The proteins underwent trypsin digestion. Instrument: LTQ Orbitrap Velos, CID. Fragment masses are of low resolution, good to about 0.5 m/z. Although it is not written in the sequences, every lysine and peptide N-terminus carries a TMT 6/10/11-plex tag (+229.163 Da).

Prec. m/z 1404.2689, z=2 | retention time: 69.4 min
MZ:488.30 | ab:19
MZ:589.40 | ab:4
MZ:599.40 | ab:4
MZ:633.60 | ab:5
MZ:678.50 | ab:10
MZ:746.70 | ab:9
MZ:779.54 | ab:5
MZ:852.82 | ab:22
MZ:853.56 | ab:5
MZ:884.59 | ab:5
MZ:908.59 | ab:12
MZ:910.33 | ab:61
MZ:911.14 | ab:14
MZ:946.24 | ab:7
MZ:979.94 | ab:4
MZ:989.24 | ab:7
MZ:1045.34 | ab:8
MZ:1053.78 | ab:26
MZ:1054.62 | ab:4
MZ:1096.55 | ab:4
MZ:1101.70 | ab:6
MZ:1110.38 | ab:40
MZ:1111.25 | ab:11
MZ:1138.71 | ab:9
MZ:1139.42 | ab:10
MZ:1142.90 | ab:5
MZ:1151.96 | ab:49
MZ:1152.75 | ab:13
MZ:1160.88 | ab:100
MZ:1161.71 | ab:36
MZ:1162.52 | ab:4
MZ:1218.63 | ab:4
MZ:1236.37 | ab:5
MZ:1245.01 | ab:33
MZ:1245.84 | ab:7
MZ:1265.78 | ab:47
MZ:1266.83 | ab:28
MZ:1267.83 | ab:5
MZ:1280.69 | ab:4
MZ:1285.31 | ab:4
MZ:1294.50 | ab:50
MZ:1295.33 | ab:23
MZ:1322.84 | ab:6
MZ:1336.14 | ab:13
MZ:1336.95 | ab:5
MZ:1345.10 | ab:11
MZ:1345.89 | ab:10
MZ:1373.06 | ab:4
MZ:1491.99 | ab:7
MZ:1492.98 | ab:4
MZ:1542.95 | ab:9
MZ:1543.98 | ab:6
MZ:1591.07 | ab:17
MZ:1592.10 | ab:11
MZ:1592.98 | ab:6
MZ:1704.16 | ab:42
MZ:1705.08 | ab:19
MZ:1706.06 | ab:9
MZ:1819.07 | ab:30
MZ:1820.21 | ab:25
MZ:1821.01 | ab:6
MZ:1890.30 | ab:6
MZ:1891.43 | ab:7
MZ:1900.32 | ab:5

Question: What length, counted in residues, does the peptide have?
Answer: 22 residues in total.

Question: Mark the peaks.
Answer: y5 = 488.30, y6 = 589.40, y15 = 1542.95, b4 = 678.50, b5 = 779.54, b6 = 908.59, b7 = 1265.78, b9 = 1491.99, b10 = 1591.07, b11 = 1704.16, b11(2+) = 852.82, b12 = 1819.07, b12(2+) = 910.33, b13 = 1890.30, b14(2+) = 989.24, b15(2+) = 1053.78, b16(2+) = 1110.38, b17(2+) = 1160.88, b19(2+) = 1245.01, b20(2+) = 1294.50, b21(2+) = 1345.10, b7 13C = 1266.83, b9 13C = 1492.98, y15 13C = 1543.98, b10 13C = 1592.10, b11 13C = 1705.08, b12 13C = 1820.21, b13 13C = 1891.43

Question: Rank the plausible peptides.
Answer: TFTVTEKPEVIDASELTPAVTT, very strong, 99%

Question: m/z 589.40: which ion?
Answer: m/z 589.40, ion y6, the last 6 residues (TPAVTT), charge 1+.

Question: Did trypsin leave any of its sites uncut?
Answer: Zero missed sites.